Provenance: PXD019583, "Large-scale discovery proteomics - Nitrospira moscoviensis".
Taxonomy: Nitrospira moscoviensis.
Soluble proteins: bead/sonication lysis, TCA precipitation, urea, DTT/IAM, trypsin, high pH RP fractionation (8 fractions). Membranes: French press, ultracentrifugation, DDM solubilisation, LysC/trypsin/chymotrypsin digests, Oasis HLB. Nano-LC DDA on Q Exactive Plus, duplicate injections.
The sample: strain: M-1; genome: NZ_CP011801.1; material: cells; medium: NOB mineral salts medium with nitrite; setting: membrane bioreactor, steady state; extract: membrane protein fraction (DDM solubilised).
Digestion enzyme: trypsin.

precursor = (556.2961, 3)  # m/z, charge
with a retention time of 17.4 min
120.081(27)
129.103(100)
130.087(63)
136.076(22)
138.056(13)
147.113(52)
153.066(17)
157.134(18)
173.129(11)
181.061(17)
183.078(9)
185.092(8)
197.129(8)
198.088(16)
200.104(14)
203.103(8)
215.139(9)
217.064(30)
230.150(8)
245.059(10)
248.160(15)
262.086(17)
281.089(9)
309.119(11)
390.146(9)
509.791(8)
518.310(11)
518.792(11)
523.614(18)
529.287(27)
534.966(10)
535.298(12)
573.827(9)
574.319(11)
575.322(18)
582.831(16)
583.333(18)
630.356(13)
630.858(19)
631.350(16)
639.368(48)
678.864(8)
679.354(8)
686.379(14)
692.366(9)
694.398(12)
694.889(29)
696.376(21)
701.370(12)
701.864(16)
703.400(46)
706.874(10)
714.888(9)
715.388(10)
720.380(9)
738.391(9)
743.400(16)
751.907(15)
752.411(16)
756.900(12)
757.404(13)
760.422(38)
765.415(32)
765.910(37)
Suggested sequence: M(ox)NQLERIQRSFTK [0.99]
Mods: oxidation on M1 | Bonds covered: 7 of 12 | Species: Nitrospira moscoviensis | Residues whose order the peaks leave open: R6-F11
Assigned peaks: 120.08 -> imm F | 129.10 -> y1-H2O | 130.09 -> y1-NH3 | 147.11 -> y1 | 198.09 -> b2-CH4SO | 230.15 -> y2-H2O | 245.06 -> b2-NH3 | 248.16 -> y2 | 262.09 -> b2 | 390.15 -> b3 | 509.79 -> y8-NH3²⁺ | 518.31 -> y8²⁺ | 534.97 -> precursor-CH4SO³⁺ | 535.30 -> precursor-CH4SO³⁺+i | 573.83 -> y9-H2O²⁺ | 574.32 -> y9-NH3²⁺ | 582.83 -> y9²⁺ | 583.33 -> y9²⁺+i | 630.86 -> y10-NH3²⁺ | 639.37 -> y10²⁺ | 694.40 -> y11-H2O²⁺ | 694.89 -> y11-NH3²⁺ | 703.40 -> y11²⁺ | 751.91 -> y12-NH3²⁺ | 752.41 -> y12-NH3²⁺+i | 760.42 -> y12²⁺